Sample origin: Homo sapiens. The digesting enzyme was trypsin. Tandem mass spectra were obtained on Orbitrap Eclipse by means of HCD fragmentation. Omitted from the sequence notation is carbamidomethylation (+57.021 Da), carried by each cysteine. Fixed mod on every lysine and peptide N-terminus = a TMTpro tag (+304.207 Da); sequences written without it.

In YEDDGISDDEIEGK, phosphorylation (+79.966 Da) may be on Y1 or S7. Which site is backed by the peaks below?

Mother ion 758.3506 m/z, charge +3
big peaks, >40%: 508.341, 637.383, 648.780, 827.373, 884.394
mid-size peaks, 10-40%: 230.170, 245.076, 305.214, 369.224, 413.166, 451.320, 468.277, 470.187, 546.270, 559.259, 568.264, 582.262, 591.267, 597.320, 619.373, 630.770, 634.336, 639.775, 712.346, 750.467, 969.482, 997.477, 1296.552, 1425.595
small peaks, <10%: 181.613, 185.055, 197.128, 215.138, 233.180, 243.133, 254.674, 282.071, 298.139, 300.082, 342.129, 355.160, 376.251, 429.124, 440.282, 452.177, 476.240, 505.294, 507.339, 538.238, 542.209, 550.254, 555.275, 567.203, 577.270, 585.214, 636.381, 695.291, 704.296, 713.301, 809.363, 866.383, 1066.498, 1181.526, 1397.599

Take b3 at 712.346, b4 at 827.373 and b5 at 884.394: this evidence fits S7 and not Y1. The modification is placed on S7, which gives YEDDGIS(+79.97)DDEIEGK.

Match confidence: firm
Peak assignments: 215.138 EI-CO internal, 243.133 EI internal, 245.076 ED internal, 254.674 y2++, 305.214 intact tag, 440.282 a1, 451.320 y1, 468.277 b1, 508.341 y2, 597.320 b2, 619.373 y3-H2O, 637.383 y3, 712.346 b3, 750.467 y4, 809.363 b4-H2O, 827.373 b4, 866.383 b5-H2O, 884.394 b5, 969.482 a6, 997.477 b6, 1066.498 b7-H3PO4, 1181.526 b8-H3PO4, 1296.552 b9-H3PO4, 1425.595 b10-H3PO4